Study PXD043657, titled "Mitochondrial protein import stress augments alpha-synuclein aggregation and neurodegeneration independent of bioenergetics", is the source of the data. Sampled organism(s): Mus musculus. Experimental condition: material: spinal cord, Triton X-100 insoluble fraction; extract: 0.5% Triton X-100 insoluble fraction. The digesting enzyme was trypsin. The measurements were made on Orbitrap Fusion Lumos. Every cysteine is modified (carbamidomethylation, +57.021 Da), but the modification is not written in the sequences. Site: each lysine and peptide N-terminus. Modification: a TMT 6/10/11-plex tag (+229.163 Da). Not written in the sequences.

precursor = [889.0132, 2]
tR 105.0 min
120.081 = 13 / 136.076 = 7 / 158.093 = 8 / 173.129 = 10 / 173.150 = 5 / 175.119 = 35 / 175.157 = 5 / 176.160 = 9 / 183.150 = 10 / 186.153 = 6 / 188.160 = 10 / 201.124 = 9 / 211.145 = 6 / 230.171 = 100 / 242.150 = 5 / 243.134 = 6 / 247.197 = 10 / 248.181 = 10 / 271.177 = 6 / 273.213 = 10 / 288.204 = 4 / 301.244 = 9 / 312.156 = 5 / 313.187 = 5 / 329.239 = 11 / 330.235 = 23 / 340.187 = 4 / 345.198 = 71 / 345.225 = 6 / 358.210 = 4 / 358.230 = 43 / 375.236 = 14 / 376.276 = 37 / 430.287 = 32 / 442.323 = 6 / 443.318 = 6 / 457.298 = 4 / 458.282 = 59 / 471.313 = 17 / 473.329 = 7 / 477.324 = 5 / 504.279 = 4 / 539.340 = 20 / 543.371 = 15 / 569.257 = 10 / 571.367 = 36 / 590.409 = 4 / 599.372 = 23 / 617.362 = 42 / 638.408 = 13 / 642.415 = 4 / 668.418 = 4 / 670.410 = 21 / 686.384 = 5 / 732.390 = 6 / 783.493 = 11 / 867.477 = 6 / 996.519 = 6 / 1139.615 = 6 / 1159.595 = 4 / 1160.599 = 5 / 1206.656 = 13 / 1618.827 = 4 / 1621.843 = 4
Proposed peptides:
1. DLLPIENDVYK (99%)
Elemental formula: C76[13C]8H135N15[15N]2O24
Calculated mass: 1776.0075 Da
Precursor mass error: +2.4 ppm
Cleavages seen: 9 of 10
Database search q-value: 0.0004
From protein: Syntaxin-binding protein 1 (Stxbp1, O08599)
Precursor neutral mass: 1776.012 Da
Termini: one end was not made by the enzyme
Residues whose order the peaks leave open: N7-D8
Assignments: {"376.276": "y1", "539.340": "y2", "638.408": "y3", "867.477": "y5", "996.519": "y6", "1206.656": "y8", "345.198": "b1", "458.282": "b2", "571.367": "b3", "668.418": "b4", "1139.615": "b8", "430.287": "a2", "543.371": "a3", "340.187": "internal PIE", "569.257": "internal PIEND", "136.076": "immonium Y", "230.171": "whole tag"}